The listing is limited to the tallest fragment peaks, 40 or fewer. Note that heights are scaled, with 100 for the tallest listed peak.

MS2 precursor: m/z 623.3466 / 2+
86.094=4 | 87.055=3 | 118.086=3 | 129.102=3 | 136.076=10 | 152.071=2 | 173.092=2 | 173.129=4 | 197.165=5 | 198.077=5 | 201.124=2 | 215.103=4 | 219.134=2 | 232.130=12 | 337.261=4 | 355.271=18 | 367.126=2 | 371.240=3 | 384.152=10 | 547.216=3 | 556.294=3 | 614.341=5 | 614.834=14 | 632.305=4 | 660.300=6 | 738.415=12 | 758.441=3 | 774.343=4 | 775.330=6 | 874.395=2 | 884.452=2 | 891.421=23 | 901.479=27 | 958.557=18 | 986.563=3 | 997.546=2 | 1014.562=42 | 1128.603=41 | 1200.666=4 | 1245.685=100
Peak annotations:
- immonium L/I, 86.09
- immonium N, 87.06
- y1+, 118.09
- immonium Y, 136.08
- y2-NH3+, 215.10
- y2+, 232.13
- b3-H2O+, 337.26
- b3+, 355.27
- int PNGD, 384.15
- int PNGDY, 547.22
- b10-NH3++, 556.29
- precursor-H2O++, 614.34
- precursor-NH3++, 614.83
- int PNGDYL, 660.30
- b7+, 738.42
- y8-NH3+, 874.40
- b8-NH3+, 884.45
- y8+, 891.42
- b8+, 901.48
- a9+, 986.56
- b9+, 1014.56
- b10+, 1128.60
- precursor+, 1245.69
Peptide call: KLLPNGDYLNV
Probability correct: 99%
Runners-up: none in contention
Mods: none; Calculated monoisotopic mass: 1244.6765 Da; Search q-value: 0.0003; Protein match: Insulin receptor substrate 2 (IRS2, Q9Y4H2); Position in protein: 759-769; Residues the ladder does not order: K1-L3, P4-D7

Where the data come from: The sample derives from Homo sapiens. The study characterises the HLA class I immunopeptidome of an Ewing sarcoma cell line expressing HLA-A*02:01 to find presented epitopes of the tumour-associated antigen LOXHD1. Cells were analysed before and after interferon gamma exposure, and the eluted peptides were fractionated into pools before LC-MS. Conditions of this sample: run type: fraction series; strain: SK-N-MC expressing HLA-A*02:01; material: cells; health: Ewing sarcoma; treatment: untreated; extract: HLA class I peptides (bb7.2 immunoprecipitation); fraction: 3. Protease digestion: not performed. The mass spectrometer used for acquisition was Orbitrap Fusion.